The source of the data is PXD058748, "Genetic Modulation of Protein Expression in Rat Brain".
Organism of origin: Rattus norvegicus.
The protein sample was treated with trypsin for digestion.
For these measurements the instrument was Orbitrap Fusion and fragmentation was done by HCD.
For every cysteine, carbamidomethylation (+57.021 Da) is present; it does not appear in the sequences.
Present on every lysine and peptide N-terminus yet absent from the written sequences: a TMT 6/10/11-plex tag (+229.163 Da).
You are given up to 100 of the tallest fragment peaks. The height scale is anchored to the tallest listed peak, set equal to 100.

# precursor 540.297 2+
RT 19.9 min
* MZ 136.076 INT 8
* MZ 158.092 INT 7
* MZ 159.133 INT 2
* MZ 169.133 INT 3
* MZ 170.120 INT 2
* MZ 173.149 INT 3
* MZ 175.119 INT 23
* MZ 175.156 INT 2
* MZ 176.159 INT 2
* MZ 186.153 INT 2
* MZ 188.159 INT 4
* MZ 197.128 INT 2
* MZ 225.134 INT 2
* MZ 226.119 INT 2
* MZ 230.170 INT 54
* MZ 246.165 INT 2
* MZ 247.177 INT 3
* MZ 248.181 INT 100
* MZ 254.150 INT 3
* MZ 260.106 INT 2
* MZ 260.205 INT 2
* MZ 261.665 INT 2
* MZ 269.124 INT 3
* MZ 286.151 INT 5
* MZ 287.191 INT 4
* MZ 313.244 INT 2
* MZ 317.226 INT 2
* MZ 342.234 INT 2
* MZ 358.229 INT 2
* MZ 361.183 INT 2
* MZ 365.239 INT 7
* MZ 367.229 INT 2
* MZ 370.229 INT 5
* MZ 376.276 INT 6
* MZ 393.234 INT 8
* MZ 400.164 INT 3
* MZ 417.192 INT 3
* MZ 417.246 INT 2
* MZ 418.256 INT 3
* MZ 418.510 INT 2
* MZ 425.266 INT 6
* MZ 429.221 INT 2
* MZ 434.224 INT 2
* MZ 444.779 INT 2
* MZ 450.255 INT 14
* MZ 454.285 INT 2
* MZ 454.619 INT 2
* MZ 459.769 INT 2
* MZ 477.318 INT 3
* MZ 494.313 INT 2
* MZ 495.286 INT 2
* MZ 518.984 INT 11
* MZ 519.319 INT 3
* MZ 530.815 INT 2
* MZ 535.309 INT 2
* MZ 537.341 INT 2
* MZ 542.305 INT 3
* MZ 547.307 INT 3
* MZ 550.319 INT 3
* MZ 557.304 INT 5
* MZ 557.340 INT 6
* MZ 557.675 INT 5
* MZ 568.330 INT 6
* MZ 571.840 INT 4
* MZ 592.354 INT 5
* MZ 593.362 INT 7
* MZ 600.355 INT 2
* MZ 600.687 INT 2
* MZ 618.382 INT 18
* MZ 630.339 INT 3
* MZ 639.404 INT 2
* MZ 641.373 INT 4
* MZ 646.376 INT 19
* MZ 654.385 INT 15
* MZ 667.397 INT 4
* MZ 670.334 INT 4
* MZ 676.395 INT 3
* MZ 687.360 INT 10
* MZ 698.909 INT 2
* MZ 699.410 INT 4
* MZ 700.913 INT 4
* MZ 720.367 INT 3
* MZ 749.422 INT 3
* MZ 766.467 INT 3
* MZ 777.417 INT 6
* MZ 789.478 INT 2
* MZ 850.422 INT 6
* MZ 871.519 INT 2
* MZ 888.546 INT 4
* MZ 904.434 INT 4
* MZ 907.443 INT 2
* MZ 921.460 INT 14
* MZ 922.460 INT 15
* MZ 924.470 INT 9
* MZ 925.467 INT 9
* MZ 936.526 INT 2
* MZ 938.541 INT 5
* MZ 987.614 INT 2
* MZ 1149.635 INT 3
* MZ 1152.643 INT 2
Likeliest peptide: YGPVMQR - confident
Chemical formula: C45[13C]4H79N12[15N]O12S; Bonds covered: 6 of 6; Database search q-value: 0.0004; Protein: Nck-associated protein 1 (Nckap1, P55161); Protein positions: 422-428; Observed mass: 1078.579 Da; Stretches of unproven order: none
Annotated peaks: 136.076 [immonium Y] | 158.092 [y1-NH3] | 175.119 [y1] | 230.170 [whole tag] | 254.150 [int GPV] | 286.151 [y2-NH3] | 365.239 [a1] | 393.234 [b1] | 417.192 [y3-NH3] | 450.255 [b2] | 547.307 [b3] | 618.382 [a4] | 630.339 [y5] | 646.376 [b4] | 670.334 [y6-NH3] | 687.360 [y6] | 749.422 [a5] | 777.417 [b5]